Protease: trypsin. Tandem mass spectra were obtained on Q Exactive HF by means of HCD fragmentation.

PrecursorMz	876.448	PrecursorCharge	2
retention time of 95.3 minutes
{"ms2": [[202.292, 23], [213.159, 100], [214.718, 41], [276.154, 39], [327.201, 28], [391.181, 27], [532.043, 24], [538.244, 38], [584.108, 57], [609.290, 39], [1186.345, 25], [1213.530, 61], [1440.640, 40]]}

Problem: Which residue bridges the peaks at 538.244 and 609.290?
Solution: The gap equals 71.046 and corresponds to alanine (A), which has a residue mass of 71.037.

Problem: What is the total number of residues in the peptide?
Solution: The peptide is 15 residues long.

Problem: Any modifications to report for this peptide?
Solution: Yes, modified as follows: acetylation on K5.

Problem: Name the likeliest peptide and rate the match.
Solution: VLVGK(+42.01)NFEDVAFDEK
Estimated confidence: 0.99

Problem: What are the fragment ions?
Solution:
m/z 276.154: y2
m/z 391.181: y3
m/z 538.244: y4
m/z 609.290: y5
m/z 1213.530: y10
m/z 1440.640: y12
m/z 213.159: b2
m/z 327.201: int VGK(+42.01)

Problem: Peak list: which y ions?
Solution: y2, y3, y4, y5, y10 and y12.

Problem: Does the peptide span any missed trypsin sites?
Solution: The peptide contains none.

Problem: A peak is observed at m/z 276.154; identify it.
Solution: The ion y2 gives the peak at m/z 276.154; it corresponds to the last 2 residues (EK), charge 1+.